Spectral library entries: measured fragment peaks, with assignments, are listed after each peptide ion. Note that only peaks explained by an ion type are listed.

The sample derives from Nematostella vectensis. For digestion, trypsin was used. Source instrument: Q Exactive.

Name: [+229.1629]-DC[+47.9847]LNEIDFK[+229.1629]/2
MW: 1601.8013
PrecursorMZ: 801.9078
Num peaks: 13
120.081 14 immonium F
230.169 63 whole tag
345.195 19 b1+
376.274 100 y1+
496.189 26 b2+
523.342 42 y2+
581.276 7 a3+
609.274 7 b3+
638.368 24 y3+
751.452 12 y4+
880.495 11 y5+
994.537 35 y6+
1107.620 7 y7+
ID confidence: probable

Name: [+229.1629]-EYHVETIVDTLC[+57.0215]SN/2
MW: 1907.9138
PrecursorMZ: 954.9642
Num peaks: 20
110.071 9 immonium H
133.043 24 immonium C(cam)
220.092 8 y2+
230.169 25 whole tag
248.069 14 int. C[+57.0215]S
274.121 7 int. LC[+57.0215]
380.122 15 y3+
522.274 9 b2+
542.286 29 b7-H2O++
600.825 14 b8++
658.338 33 b9++
699.856 17 b10-H2O++
758.400 14 b4+
887.444 16 b5+
970.480 100 b6-H2O+
988.490 14 b6+
1083.561 8 b7-H2O+
1101.573 32 b7+
1200.639 8 b8+
1315.669 9 b9+
ID confidence: confident

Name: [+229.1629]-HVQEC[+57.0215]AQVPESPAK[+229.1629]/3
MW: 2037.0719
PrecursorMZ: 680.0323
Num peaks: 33
101.071 24 immonium Q
133.043 12 immonium C(cam)
199.107 24 int. PE-CO
227.102 35 int. PE
230.170 30 whole tag
232.075 5 int. C[+57.0215]A
314.134 23 int. PES
360.133 7 int. C[+57.0215]AQ
367.228 23 b1+
376.275 29 y1+
447.312 15 y2+
466.297 26 b2+
544.364 90 y3+
566.360 6 a3+
594.354 42 b3+
613.386 6 y4-H2O+
631.396 62 y4+
695.402 8 a4+
723.397 55 b4+
742.428 4 y5-H2O+
760.438 13 y5+
839.481 7 y6-H2O+
855.433 31 a5+
857.490 100 y6+
866.401 5 b5-NH3+
883.427 64 b5+
926.468 8 a6+
954.464 49 b6+
956.558 4 y7+
1054.528 11 a7+
1082.522 46 b7+
1153.597 5 a8+
1181.589 10 b8+
ID confidence: confident